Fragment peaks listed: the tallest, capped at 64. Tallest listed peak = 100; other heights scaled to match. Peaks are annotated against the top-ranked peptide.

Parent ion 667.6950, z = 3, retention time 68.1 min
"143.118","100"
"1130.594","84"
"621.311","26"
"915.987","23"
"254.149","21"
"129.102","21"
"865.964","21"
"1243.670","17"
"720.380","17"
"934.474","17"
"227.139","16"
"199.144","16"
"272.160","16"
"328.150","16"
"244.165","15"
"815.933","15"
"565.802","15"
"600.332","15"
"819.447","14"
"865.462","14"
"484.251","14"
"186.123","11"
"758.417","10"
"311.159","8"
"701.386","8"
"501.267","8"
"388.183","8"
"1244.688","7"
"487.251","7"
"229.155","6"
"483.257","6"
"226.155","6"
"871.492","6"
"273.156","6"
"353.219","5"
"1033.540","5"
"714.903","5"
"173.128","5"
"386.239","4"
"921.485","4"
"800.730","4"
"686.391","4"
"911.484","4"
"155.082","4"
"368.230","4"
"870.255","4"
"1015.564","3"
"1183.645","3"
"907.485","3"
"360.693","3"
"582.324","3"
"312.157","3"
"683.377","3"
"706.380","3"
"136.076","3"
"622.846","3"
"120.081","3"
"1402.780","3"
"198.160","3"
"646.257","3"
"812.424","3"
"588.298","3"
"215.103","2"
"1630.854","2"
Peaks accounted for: 143.118 -> a1; 1130.594 -> y10; 621.311 -> y5; 915.987 -> y17++; 254.149 -> b2-H2O; 865.964 -> y16++ M+1; 1243.670 -> y11; 720.380 -> y6; 934.474 -> y8; 199.144 -> internal VV; 272.160 -> b2; 328.150 -> y3; 244.165 -> a2; 815.933 -> y15++; 565.802 -> y10++; 819.447 -> y7; 865.462 -> y16++; 484.251 -> y4; 186.123 -> internal GK; 311.159 -> y5++; 388.183 -> internal DSGK; 871.492 -> b8; 273.156 -> internal SGK; 353.219 -> b3-H2O; 1033.540 -> y9; 714.903 -> y13++; 386.239 -> internal SGKL; 686.391 -> y12++; 360.693 -> y6++; 312.157 -> internal PVD; 215.103 -> internal VD; 1630.854 -> y15
Best match: (cam)-LTVDSGKLPVDVVHRPPD
Probability correct: 85%
Formula: C88H145N25O28 | Calculated monoisotopic mass: 2000.0691 Da | Error: -3.0 ppm | Bonds covered: 14 of 17 | From protein: Uncharacterized protein LOC113496134 (LOC113496134, A0A7E5VRY9) | Species: Trichoplusia ni | Order not shown by the fragments: D4-S5, P16-D18

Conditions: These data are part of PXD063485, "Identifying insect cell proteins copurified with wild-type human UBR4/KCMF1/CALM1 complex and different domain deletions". Source organism: Trichoplusia ni. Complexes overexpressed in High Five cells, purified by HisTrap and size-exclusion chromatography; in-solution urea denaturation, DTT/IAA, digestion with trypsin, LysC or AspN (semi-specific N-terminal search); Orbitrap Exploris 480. The sample: strain: High Five cells; material: purified recombinant human UBR4/KCMF1/CALM1 complex with copurified insect proteins; extract: HisTrap affinity and size-exclusion purification. Peptides were generated by digestion with trypsin. The peptide ions were fragmented by HCD; the mass spectrometer was Orbitrap Exploris 480.